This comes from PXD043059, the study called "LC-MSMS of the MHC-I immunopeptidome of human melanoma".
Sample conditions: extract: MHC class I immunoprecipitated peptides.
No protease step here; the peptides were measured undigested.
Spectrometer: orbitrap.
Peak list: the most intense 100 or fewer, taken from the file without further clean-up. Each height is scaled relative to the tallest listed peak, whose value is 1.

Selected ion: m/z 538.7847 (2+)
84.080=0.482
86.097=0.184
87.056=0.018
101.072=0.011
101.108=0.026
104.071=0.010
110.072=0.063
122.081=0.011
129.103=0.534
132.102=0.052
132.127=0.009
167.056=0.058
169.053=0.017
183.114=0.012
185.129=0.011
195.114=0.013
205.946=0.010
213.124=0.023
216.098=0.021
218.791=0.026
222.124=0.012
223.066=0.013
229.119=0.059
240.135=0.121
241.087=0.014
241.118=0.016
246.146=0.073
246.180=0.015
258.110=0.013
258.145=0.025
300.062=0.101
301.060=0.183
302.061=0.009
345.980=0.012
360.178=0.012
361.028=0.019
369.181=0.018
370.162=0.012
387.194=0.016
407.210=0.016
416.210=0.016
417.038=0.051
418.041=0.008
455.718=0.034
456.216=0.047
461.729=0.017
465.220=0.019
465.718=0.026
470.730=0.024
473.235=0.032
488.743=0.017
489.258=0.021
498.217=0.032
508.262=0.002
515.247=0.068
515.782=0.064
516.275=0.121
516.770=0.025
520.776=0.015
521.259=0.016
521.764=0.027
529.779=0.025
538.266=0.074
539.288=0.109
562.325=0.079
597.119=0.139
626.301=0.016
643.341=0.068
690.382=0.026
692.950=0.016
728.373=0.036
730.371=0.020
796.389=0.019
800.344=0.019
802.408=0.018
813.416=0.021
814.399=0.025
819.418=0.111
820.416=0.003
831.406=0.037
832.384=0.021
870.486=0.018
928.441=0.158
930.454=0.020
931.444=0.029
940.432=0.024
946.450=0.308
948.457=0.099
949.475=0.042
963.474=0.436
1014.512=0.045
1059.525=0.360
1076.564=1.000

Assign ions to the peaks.
132.102 is y1 | 246.146 is y2 | 562.325 is y5 | 690.382 is y6 | 819.418 is y7 | 948.457 is y8 | 258.145 is b2 | 387.194 is b3 | 515.247 is b4 | 643.341 is b5 | 730.371 is b6 | 831.406 is b7 | 416.210 is b7 2+ | 473.235 is b8 2+ | 229.119 is y2-NH3 | 802.408 is y7-NH3 | 930.454 is y8-H2O | 931.444 is y8-NH3 | 240.135 is b2-H2O | 241.118 is b2-NH3 | 369.181 is b3-H2O | 370.162 is b3-NH3 | 498.217 is b4-NH3 | 813.416 is b7-H2O | 814.399 is b7-NH3 | 407.210 is b7-H2O 2+ | 928.441 is b8-NH3 | 101.108 is a1 | 529.779 is prec-H2O 2+ | 1076.564 is prec | 84.080 is imm K-NH3 | 86.097 is imm L/I | 87.056 is imm N | 101.072 is imm Q | 820.416 is y7 13C

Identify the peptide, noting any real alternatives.
1. KEEQKSTNI, 99%

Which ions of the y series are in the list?
y1, y2, y5, y6, y7 and y8.

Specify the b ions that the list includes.
b2, b3, b4, b5, b6, b7 and b8.

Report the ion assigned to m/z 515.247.
Assignment for m/z 515.247: b4, i.e. the first 4 residues (KEEQ), charge 1+.